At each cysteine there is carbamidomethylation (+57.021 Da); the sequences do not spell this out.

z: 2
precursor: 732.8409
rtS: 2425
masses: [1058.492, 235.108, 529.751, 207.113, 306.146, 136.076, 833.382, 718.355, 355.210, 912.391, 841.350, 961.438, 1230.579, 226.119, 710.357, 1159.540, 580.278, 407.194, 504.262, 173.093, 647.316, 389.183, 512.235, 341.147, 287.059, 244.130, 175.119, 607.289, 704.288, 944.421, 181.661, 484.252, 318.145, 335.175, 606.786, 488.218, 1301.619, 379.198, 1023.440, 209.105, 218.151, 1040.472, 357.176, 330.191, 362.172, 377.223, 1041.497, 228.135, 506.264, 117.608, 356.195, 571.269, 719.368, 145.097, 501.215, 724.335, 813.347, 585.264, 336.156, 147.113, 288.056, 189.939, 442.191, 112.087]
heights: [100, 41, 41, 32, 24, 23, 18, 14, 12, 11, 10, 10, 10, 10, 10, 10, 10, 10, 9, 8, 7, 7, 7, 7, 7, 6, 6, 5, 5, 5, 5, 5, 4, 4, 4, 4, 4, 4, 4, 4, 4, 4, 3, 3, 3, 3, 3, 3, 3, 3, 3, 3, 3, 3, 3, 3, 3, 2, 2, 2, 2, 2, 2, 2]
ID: YAATPQDAYEHAK
Confidence in the match: 0.99
PTMs: none
Molecular formula: C65H93N17O22
Theoretical neutral mass: 1463.6681 Da
Precursor mass error: -0.6 ppm
Cleavages seen: 12 of 12
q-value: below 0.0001
Protein: Succinate--CoA ligase [ADP-forming] subunit beta (sucC, P9WGC5)
Neutral mass: 1463.667 Da
Stretches of unproven order: none
Fragment assignments:
  147.113 y1
  218.151 y2
  355.210 y3
  484.252 y4
  647.316 y5
  718.355 y6
  833.382 y7
  961.438 y8
  1058.492 y9
  529.751 y9(2+)
  1159.540 y10
  580.278 y10(2+)
  1230.579 y11
  1301.619 y12
  235.108 b2
  306.146 b3
  407.194 b4
  944.421 y8-NH3
  571.269 y10-H2O(2+)
  606.786 y11-H2O(2+)
  389.183 b4-H2O
  207.113 a2
  379.198 a4
  724.335 p-NH3(2+)
  145.097 int AT-CO
  173.093 int AT
  209.105 int HA
  226.119 int PQ
  244.130 int AAT
  341.147 int PQD
  704.288 int PQDAYE
  136.076 immonium Y
  607.289 y11-H2O(2+) 13C

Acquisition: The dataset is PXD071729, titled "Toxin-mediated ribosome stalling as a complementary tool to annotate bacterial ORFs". Species of origin: Mycobacterium tuberculosis H37Rv. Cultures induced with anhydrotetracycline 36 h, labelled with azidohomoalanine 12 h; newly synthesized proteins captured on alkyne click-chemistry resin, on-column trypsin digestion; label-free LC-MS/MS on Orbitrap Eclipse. Proteolysis: trypsin. MS/MS acquired on Orbitrap Eclipse.